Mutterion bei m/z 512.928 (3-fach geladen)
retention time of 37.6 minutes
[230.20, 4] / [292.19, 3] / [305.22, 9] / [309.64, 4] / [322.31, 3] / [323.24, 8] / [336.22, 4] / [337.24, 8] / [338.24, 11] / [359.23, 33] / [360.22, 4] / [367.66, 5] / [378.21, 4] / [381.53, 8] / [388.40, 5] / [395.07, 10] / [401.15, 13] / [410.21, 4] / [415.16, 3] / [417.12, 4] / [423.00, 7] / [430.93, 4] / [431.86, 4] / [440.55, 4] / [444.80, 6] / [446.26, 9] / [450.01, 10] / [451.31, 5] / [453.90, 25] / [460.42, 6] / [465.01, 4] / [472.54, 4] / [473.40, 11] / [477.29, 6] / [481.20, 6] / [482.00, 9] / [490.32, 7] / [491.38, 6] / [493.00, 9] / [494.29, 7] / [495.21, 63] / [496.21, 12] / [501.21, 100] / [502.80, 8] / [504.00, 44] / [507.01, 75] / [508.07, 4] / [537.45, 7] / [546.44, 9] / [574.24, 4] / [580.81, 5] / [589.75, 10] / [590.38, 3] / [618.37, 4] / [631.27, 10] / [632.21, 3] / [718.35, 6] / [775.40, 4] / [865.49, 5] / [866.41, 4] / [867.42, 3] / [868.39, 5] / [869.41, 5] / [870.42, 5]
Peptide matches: {"(+304.21)-GQQGSGSGQSPSR": "very strong"}
Mods: a TMTpro tag on the N-terminus
Calculated monoisotopic mass: 1535.7613 Da
Explained intensity: 36%
Bonds covered: 9 of 12
Organism: Homo sapiens
Measured neutral mass: 1535.762 Da
Matched peaks:
359.23: y3
446.26: y4
574.24: y5
631.27: y6
718.35: y7
775.40: y8
388.40: y8^2
431.86: y9^2
460.42: y10^2
490.32: b2
618.37: b3
338.24: b4^2
453.90: b7^2
546.44: b9^2
589.75: b10^2
401.15: b6-H2O^2
473.40: b8-H2O^2 or b2-NH3
507.01: prec-H2O^3
360.22: y3 iso1
632.21: y6 iso1

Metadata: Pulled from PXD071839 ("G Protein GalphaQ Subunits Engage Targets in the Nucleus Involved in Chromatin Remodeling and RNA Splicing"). This sample is of Homo sapiens origin. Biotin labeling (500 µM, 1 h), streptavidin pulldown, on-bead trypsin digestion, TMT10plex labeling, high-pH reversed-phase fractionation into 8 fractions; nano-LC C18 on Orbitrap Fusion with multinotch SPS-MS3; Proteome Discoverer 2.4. Sample details: strain: HEK293A; material: cells; extract: streptavidin pulldown of biotinylated proteins; multiplexed conditions: Galphaq(Q209L)-TurboID, Galphaq(wild type)-TurboID, TurboID-CaaX control. Proteolysis was carried out with trypsin. Setup: Orbitrap Fusion, CID. MS2 resolution: low (0.5 m/z tolerance).